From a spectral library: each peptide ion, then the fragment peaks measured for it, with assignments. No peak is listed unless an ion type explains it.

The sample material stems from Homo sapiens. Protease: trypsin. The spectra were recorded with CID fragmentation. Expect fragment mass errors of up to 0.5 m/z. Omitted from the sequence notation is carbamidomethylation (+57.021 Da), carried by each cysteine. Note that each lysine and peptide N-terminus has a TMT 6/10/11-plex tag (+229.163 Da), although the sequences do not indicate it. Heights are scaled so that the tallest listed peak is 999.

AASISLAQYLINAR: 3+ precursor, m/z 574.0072
m/z 624.50 intensidad 999 b10++; m/z 422.30 intensidad 850 b7++; m/z 681.00 intensidad 711 b11++;
m/z 473.22 intensidad 654 y4+; m/z 586.37 intensidad 492 y5+; m/z 360.15 intensidad 382 y3+;
m/z 749.34 intensidad 365 y6+; m/z 486.48 intensidad 303 b8++; m/z 773.40 intensidad 260 b13++;
m/z 877.46 intensidad 202 y7+; m/z 474.74 intensidad 200 y8++; m/z 772.50 intensidad 179 b6+;
m/z 386.82 intensidad 177 b6++; m/z 569.32 intensidad 110 y5-NH3+; m/z 587.26 intensidad 100 y5+ isotope;
m/z 246.16 intensidad 96 y2+; m/z 641.43 intensidad 94 b5-H2O+; m/z 843.39 intensidad 89 b7+;
m/z 439.44 intensidad 88 y7++; m/z 750.47 intensidad 80 y6+ isotope; m/z 459.23 intensidad 75 b3+;
m/z 531.48 intensidad 60 y9++; m/z 971.46 intensidad 58 b8+
How sure: very high, 99%

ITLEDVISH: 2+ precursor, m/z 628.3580
m/z 1013.68 intensidad 999 b7+; m/z 801.37 intensidad 611 b5+; m/z 900.48 intensidad 562 b6+;
m/z 243.17 intensidad 418 y2+; m/z 619.23 intensidad 327 parent-H2O++; m/z 225.10 intensidad 202 y2-H2O+;
m/z 1014.74 intensidad 199 b7+ isotope; m/z 455.24 intensidad 185 y4+; m/z 901.53 intensidad 154 b6+ isotope;
m/z 686.33 intensidad 129 b4+; m/z 802.41 intensidad 122 b5+ isotope; m/z 356.21 intensidad 102 y3+;
m/z 570.35 intensidad 93 y5+; m/z 456.20 intensidad 66 y4+ isotope; m/z 557.46 intensidad 65 b3+;
m/z 343.38 intensidad 54 b1+; m/z 687.51 intensidad 50 b4+ isotope; m/z 913.33 intensidad 42 y8+
How sure: very high, 99%

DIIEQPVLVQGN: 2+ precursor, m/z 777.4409
m/z 1236.51 intensidad 999 b9+; m/z 828.32 intensidad 914 b5+; m/z 1137.49 intensidad 682 b8+;
m/z 726.08 intensidad 570 y7+; m/z 1024.31 intensidad 510 b7+; m/z 768.51 intensidad 474 parent-H2O++;
m/z 417.21 intensidad 379 y4+; m/z 530.23 intensidad 351 y5+; m/z 726.88 intensidad 316 y7+ isotope;
m/z 700.27 intensidad 199 b4+
How sure: very high, 99%